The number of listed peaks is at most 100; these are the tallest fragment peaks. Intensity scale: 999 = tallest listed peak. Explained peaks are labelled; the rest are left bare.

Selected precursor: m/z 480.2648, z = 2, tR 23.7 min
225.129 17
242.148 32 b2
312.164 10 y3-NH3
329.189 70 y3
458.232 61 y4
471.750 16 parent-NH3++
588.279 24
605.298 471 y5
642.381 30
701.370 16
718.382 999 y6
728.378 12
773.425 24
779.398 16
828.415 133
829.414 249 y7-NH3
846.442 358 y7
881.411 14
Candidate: IQIFEGPR
Probability: 99%
Mods: none
Elemental formula: C44H70N12O12
Calculated monoisotopic mass: 958.5236 Da
Explained intensity: 89%
Cleavages seen: 5 of 7
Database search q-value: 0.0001
Protein: Septin-type G domain-containing protein (PDIGIT_LOCUS218, A0A9W4TZ78)
Location: 235-242
Observed mass: 958.515 Da
Order taken from the database: G6-R8

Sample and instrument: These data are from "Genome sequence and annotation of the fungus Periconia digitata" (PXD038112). The sample analysed here came from Periconia digitata. Conditions of this sample: strain: Y3 (CNCM I-4278); material: mycelium. Peptides were generated by digestion with trypsin. The spectra were recorded on timsTOF Pro.